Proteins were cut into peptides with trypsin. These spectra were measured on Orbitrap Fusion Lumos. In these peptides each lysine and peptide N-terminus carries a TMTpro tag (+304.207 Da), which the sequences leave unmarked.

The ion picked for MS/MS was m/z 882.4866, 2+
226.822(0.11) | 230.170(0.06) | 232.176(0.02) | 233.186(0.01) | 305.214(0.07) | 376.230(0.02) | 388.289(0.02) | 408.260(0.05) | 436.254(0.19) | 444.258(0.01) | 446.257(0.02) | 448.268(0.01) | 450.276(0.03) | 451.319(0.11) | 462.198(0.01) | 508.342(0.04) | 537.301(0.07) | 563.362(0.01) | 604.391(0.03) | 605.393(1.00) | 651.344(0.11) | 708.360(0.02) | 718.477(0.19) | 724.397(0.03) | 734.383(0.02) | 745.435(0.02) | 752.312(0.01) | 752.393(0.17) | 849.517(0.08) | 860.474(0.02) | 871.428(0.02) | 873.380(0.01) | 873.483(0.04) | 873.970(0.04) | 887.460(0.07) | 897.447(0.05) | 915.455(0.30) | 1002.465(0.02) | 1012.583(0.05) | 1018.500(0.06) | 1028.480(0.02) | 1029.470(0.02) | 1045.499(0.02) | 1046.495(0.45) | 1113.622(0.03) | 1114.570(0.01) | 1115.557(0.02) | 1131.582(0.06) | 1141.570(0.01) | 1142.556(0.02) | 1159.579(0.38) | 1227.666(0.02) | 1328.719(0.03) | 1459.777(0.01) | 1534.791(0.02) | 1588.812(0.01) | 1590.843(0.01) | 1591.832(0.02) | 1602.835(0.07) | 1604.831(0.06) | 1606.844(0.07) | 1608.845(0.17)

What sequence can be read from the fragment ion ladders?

The precursor is at m/z 882.4866, its charge is 2+, and its neutral mass is 1762.959 Da.

Series: y; read from: C-terminus; start: water plus a proton (19.018):
y1 451.319: +432.301 = K(+304.21)
y2 508.342: +57.023 = G
y3 605.393: +97.051 = P
y4 718.477: +113.084 = L/I
y5 849.517: +131.040 = M
y6 1012.583: +163.066 = Y
y7 1113.622: +101.039 = T
y8 1227.666: +114.044 = N
y9 1328.719: +101.053 = T
How far from the last y ion to MH+? 435.25 = M with the terminal +304.21

The b-ion series, read from the N-terminus, with a start of 1.007 (one proton):
b1 436.254: +435.247 = M with the terminal +304.21
b2 537.301: +101.047 = T
b3 651.344: +114.043 = N
b4 752.393: +101.049 = T
b5 915.455: +163.062 = Y
b6 1046.495: +131.040 = M
b7 1159.579: +113.084 = L/I
Taking water and the last b ion from MH+ leaves 586.38 = a gap that this step does not resolve

Peptide match MTNTYMLPGK; calc. mass 1762.961 Da. Telling L from I takes more than these masses.

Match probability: 0.99
Fragment ions:
ion	m/z
intact tag	305.214
a1	408.260
b1	436.254
y1	451.319
y2	508.342
b2	537.301
y3	605.393
b3	651.344
y4	718.477
a4	724.397
b4-H2O	734.383
b4	752.393
y5	849.517
parent-H2O^2	873.483
parent-NH3^2	873.970
a5	887.460
b5-H2O	897.447
b5	915.455
y6	1012.583
a6	1018.500
b6-H2O	1028.480
b6-NH3	1029.470
b6	1046.495
y7	1113.622
a7	1131.582
b7-H2O	1141.570
b7-NH3	1142.556
b7	1159.579
y8	1227.666
y9	1328.719